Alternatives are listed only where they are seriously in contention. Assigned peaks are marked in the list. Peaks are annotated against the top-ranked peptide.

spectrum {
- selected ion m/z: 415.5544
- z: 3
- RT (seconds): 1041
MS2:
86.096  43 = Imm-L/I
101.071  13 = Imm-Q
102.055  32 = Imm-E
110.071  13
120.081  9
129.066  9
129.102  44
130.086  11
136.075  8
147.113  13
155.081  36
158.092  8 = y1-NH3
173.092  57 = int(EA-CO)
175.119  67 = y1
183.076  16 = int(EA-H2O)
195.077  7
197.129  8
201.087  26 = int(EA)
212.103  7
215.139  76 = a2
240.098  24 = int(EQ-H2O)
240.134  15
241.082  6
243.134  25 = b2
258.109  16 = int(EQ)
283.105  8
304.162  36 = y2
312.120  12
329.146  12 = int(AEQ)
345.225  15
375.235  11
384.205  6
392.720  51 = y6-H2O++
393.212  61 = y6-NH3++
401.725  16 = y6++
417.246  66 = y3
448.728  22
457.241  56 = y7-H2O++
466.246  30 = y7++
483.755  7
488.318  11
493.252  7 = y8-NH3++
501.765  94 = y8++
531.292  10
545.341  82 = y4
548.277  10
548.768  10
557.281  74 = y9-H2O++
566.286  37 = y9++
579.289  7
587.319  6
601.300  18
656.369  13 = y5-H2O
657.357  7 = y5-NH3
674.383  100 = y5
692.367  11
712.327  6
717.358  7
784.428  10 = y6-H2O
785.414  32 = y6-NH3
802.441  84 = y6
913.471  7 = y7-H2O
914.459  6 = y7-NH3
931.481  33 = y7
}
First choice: LEAEQEKLER 99%
Molecular formula: C52H89N15O20 | Mass error: +0.4 ppm | Explained intensity: 78% | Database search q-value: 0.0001 | From protein: Protein PLASTID TRANSCRIPTIONALLY ACTIVE 12 (KIW84_015143, A0A9D5H068) | Residues: 286-295 | Stretches of unproven order: none

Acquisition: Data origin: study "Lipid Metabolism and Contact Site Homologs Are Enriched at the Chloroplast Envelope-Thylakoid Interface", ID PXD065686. Sample organism: Lathyrus oleraceus. Enzyme used for proteolysis: trypsin. Data acquired on Orbitrap Eclipse.